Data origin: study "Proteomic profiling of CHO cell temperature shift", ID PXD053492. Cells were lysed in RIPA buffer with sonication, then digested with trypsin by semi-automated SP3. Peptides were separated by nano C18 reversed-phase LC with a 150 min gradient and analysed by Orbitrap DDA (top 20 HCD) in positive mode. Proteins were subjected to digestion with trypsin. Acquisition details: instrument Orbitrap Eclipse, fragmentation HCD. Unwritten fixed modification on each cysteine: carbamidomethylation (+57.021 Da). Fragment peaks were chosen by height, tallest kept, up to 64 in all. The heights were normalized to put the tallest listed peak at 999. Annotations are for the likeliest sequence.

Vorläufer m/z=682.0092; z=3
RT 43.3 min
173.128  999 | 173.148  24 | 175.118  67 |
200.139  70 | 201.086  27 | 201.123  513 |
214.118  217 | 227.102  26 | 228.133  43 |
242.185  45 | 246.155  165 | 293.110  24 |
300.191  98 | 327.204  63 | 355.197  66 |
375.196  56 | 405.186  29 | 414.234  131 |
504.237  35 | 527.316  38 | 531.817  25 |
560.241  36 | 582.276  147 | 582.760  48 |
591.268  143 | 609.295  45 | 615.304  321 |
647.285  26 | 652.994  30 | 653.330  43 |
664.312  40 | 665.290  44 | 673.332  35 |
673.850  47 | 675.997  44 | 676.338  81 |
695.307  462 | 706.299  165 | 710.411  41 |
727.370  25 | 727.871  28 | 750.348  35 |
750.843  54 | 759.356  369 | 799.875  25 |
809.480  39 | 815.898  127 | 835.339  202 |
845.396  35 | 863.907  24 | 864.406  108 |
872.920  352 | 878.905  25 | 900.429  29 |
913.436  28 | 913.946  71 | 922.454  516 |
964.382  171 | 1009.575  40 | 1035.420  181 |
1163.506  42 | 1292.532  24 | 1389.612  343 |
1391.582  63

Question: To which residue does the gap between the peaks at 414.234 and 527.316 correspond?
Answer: They sit 113.082 apart, and that matches leucine or isoleucine (L/I) (residue mass 113.084).

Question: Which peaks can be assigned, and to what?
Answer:
173.128,a2
175.118,y1
200.139,int KA
201.086,int AE
201.123,b2
214.118,int VN
227.102,int PE
228.133,int NI
242.185,int IK
246.155,y2
300.191,b3
327.204,int IVN
355.197,int KPE
375.196,y3
414.234,b4
504.237,y4
527.316,b5
531.817,b10-H2O(2+)
591.268,y5
615.304,y16(3+)
652.994,y17(3+)
653.330,y17(3+) isotope
676.338,precursor-NH3(3+)
695.307,y12(2+)
706.299,y6
750.348,y13-H2O(2+)
750.843,y13-NH3(2+)
759.356,y13(2+)
815.898,y14(2+)
835.339,y7
863.907,y15-H2O(2+)
864.406,y15-NH3(2+)
872.920,y15(2+)
913.946,y16-NH3(2+)
922.454,y16(2+)
964.382,y8
1035.420,y9
1163.506,y10
1389.612,y12

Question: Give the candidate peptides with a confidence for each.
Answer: SIVNIKPEKAEEDSEEAR
Reliability: near certain